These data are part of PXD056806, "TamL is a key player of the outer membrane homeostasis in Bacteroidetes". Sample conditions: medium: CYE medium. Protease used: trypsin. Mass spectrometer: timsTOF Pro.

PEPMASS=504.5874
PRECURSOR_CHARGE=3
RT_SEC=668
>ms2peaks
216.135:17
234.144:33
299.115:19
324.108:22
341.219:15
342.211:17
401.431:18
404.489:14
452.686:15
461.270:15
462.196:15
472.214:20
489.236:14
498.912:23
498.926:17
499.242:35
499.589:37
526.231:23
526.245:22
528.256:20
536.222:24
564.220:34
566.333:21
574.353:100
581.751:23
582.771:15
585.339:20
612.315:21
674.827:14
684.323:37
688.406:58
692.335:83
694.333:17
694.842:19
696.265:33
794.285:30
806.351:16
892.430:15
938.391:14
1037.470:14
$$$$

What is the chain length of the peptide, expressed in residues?
Length: 12 residues.

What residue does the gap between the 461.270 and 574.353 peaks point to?
The residue matching the gap of 113.083 is leucine or isoleucine (L/I), residue mass 113.084.

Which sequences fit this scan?
KC[Carbamidomethyl]YEDKNLQVSK (very strong, 99%)

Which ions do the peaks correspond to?
y2-18 = 216.135 | y2 = 234.144 | int(LQV) = 341.219 | y4 = 461.270 | prec-17(3+) = 498.912 | prec-17(3+) 13C = 499.242 | b8(2+) = 526.245 | y5 = 574.353 | y10(2+) = 612.315 | y11(2+) = 692.335 | b5 = 696.265 | b6-18 = 806.351 | b7 = 938.391

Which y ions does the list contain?
y2, y4, y5, y10 and y11.

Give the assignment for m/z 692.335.
The ion y11(2+) accounts for m/z 692.335: the last 11 residues (CYEDKNLQVSK), charge 2+.

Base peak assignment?
The signal at m/z 574.353 is annotated y5: the last 5 residues (LQVSK), charge 1+.